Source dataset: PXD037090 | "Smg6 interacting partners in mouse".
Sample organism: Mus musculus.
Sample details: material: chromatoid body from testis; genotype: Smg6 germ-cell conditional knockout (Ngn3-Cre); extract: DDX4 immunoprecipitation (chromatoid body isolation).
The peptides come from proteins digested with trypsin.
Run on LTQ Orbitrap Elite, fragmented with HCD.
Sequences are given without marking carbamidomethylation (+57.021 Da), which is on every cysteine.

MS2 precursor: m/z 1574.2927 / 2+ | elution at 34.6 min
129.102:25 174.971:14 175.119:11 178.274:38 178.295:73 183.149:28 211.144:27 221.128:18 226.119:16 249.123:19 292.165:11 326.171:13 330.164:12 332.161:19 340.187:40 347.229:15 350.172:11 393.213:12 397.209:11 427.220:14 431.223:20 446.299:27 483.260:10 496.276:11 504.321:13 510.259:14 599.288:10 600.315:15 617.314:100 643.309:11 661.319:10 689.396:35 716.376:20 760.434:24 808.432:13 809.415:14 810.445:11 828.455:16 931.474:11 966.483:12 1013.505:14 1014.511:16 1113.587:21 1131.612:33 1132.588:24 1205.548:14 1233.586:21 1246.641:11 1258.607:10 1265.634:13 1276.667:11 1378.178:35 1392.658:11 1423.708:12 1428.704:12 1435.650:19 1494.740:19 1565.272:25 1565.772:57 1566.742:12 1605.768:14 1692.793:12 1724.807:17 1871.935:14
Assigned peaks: 347.229 (y3); 446.299 (y4); 689.396 (y6); 760.434 (y7); 1131.612 (y11); 1246.641 (y12); 1494.740 (y14); 1871.935 (y17); 1265.634 (y23^2); 1378.178 (y25^2); 1428.704 (y26^2); 292.165 (b2); 393.213 (b3); 828.455 (b7); 1014.511 (b9); 1113.587 (b10); 1276.667 (b11); 1423.708 (b12); 1258.607 (b23^2); 129.102 (y1-18); 1605.768 (y15-18); 600.315 (b5-18); 810.445 (b7-18); 1392.658 (b25-17^2); 1565.272 (p-18^2); 1565.772 (p-17^2); 397.209 (internal PIGE); 496.276 (internal PIGEV)
Likeliest peptide: YKTPQPIGEVYFTETFDSGNLAGWVLSK
Reliability: 99%
Mass error: +3.4 ppm
Backbone bonds with an ion: 16 of 27
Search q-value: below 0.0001
Organism: Mus musculus
Precursor neutral mass: 3146.571 Da
Order not fixed by the main ion series: Y1-K2, P4-Q5, P6-I7, G8-E9, T13-E14, T15-F16, S18-L21, L26-K28